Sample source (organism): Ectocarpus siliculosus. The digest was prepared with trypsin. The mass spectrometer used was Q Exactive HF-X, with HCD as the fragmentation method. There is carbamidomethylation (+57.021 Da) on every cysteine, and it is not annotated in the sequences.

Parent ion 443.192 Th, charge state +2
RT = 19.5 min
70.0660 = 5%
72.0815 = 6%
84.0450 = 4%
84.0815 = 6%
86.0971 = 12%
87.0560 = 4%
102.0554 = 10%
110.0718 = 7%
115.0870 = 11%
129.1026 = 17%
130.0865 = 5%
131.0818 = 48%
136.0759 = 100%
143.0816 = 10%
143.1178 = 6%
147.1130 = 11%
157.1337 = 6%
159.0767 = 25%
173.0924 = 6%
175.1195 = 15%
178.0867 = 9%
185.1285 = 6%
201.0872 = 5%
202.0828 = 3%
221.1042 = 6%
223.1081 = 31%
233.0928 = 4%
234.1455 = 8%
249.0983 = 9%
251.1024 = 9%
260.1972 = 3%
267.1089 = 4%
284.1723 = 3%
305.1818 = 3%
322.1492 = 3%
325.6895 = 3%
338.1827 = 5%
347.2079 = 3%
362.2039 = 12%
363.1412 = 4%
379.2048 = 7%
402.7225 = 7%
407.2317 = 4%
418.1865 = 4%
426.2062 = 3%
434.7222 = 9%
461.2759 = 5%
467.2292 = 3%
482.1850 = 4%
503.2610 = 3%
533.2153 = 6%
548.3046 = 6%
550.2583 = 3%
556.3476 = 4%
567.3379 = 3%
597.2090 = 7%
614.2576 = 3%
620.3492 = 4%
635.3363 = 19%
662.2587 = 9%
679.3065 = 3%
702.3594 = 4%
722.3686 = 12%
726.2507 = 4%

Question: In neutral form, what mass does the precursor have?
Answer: It comes to 884.369 Da, via (m/z − 1.00728) × 2.

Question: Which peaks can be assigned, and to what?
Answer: 175.1195 [y1 +R]; 338.1827 [y2 +Y]; 467.2292 [y3 +E]; 614.2576 [y4 +M[Oxidation]]; 143.0816 [b2 +AA]; 679.3065 [y5-CH4SO]; 115.0870 [a2]; 84.0450 [Imm-E-H2O]; 102.0554 [Imm-E]; 136.0759 [Imm-Y]

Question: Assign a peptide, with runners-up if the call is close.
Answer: AAEM[Oxidation]EYR
How sure: confident, 99%

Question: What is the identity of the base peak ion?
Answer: Identity of m/z 136.0759: Imm-Y - the immonium ion of tyrosine.

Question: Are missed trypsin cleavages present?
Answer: None were missed.

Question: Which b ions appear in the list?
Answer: b2.